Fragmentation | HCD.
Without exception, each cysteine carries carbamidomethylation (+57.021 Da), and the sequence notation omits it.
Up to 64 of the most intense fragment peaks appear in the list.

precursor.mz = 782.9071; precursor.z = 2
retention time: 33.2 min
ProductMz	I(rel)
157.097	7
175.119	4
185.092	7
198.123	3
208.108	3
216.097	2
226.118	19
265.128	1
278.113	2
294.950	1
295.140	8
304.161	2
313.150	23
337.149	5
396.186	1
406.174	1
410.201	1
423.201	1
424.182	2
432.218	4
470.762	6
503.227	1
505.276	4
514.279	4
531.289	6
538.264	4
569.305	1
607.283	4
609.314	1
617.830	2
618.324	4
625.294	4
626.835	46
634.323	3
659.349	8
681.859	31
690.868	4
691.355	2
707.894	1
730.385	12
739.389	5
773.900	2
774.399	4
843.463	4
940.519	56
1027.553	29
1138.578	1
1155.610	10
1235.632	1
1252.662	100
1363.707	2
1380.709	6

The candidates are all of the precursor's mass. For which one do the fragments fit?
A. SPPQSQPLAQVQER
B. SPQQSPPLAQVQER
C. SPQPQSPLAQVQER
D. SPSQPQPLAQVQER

Answer: C

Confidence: firm, 99%
Matched peaks: 157.097: a2; 175.119: y1; 185.092: b2; 198.123: internal PQ-CO; 216.097: internal QS; 226.118: internal PQ; 295.140: b3-H2O; 304.161: y2; 313.150: b3; 410.201: b4; 432.218: y3; 470.762: y8++; 505.276: y9-H2O++; 514.279: y9++; 531.289: y4; 538.264: b5; 569.305: y10-H2O++; 607.283: b6-H2O; 617.830: y11-H2O++; 618.324: y11-NH3++; 625.294: b6; 626.835: y11++; 659.349: y5; 681.859: y12-H2O++; 690.868: y12++; 730.385: y6; 739.389: y13++; 773.900: p-H2O++; 774.399: p-NH3++; 843.463: y7; 940.519: y8; 1027.553: y9; 1138.578: y10-NH3; 1155.610: y10; 1235.632: y11-NH3; 1252.662: y11; 1363.707: y12-NH3; 1380.709: y12